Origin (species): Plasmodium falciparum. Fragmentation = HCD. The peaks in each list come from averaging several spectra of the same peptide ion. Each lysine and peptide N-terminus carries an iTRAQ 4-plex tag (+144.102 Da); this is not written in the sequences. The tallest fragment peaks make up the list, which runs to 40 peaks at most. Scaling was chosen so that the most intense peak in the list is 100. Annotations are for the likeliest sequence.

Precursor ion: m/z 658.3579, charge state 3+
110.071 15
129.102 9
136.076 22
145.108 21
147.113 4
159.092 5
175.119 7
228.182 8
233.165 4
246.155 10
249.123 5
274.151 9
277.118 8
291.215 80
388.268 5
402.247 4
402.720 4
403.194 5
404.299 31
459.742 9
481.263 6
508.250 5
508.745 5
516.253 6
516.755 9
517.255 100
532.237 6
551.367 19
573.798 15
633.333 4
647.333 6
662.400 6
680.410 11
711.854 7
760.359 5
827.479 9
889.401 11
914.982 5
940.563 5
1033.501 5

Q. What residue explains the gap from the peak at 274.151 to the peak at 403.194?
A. The observed gap, 129.043, agrees with the residue mass of glutamate (E), 129.043.

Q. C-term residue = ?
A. Lysine, written K.

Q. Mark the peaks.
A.
- 145.108: cleaved tag
- 246.155: a1
- 249.123: internal-FE-CO
- 274.151: b1
- 277.118: internal-FE
- 291.215: y1
- 402.247: internal-EK
- 402.720: b4^2
- 403.194: b2
- 404.299: y2
- 459.742: b5^2
- 508.250: b6-H2O^2
- 508.745: b6-NH3^2
- 517.255: b6^2
- 532.237: b3
- 551.367: y3
- 573.798: b7^2
- 647.333: b8^2
- 662.400: y4-H2O
- 680.410: y4
- 711.854: b9^2
- 827.479: y5
- 940.563: y6
- 1033.501: b6

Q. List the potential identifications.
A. EEEKNDLFEFLK
Posterior probability: 99%
Other contenders: none in contention

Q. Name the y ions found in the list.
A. y1, y2, y3, y4, y5 and y6.

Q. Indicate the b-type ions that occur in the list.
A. b1, b2, b3, b4, b5, b6, b7, b8 and b9.

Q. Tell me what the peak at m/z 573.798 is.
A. m/z 573.798 is b7^2: the first 7 residues (EEEKNDL), charge 2+.